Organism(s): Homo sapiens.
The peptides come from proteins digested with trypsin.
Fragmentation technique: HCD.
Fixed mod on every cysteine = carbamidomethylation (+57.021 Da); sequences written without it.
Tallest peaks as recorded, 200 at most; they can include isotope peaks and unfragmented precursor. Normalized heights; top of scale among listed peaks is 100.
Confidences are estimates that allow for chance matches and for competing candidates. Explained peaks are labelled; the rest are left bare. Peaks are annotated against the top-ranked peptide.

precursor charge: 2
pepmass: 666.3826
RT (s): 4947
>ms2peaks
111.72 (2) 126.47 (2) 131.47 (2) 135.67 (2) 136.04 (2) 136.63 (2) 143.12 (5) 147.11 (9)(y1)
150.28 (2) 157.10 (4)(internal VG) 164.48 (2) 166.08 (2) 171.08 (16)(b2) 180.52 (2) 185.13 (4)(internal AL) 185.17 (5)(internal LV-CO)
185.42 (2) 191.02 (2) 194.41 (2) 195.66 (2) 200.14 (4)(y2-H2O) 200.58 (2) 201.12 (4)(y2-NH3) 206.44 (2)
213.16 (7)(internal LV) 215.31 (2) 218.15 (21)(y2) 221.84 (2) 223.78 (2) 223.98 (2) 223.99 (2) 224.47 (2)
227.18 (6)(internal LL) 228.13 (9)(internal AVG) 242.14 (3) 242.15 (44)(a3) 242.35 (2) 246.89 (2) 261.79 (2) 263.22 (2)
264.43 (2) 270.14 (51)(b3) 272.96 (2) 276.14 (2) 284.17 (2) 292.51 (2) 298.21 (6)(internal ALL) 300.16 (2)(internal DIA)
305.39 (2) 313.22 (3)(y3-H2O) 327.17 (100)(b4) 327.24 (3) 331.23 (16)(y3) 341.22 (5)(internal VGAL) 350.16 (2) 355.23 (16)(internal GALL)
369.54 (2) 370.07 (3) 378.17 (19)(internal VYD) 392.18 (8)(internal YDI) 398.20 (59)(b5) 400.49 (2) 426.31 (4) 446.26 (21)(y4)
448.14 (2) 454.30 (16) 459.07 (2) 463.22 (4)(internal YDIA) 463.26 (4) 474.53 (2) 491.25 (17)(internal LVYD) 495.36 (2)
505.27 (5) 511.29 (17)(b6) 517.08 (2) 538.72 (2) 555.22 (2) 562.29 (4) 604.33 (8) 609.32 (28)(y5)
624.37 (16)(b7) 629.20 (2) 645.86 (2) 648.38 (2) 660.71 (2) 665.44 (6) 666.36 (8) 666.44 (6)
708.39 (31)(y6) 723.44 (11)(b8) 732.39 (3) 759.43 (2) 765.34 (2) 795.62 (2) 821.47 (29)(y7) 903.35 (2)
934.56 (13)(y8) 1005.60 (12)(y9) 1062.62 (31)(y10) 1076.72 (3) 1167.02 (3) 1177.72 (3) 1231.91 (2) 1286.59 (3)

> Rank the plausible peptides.
(ac)-GAVGALLVYDIAK
Confidence in the match: 99%
Next best: none in contention

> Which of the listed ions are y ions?
y1, y2, y3, y4, y5, y6, y7, y8, y9 and y10.

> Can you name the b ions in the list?
b2, b3, b4, b5, b6, b7 and b8.